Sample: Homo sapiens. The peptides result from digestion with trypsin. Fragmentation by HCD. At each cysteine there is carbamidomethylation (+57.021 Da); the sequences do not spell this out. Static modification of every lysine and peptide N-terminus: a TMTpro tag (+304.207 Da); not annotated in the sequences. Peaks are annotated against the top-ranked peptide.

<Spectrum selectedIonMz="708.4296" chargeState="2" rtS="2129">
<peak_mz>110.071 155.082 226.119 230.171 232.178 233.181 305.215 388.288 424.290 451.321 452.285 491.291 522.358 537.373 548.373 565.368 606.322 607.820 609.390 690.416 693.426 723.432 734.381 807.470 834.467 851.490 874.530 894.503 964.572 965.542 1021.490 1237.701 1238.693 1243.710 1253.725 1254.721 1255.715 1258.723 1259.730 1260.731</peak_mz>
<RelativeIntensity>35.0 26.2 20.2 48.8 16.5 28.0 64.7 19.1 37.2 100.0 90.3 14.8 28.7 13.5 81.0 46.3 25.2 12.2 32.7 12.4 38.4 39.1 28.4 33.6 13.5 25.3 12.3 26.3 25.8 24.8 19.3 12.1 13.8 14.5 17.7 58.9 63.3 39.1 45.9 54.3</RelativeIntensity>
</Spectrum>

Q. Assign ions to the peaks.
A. 451.321 y1; 522.358 y2; 609.390 y3; 723.432 y4; 851.490 y5; 964.572 y6; 452.285 b1; 565.368 b2; 693.426 b3; 807.470 b4; 894.503 b5; 965.542 b6; 834.467 y5-NH3; 424.290 a1; 537.373 a2; 305.215 tag ion

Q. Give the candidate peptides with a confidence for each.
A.
1) FLQNSAK (almost certain)

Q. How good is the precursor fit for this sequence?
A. By calculation the m/z is 708.4287, which means an error of +1.2 ppm.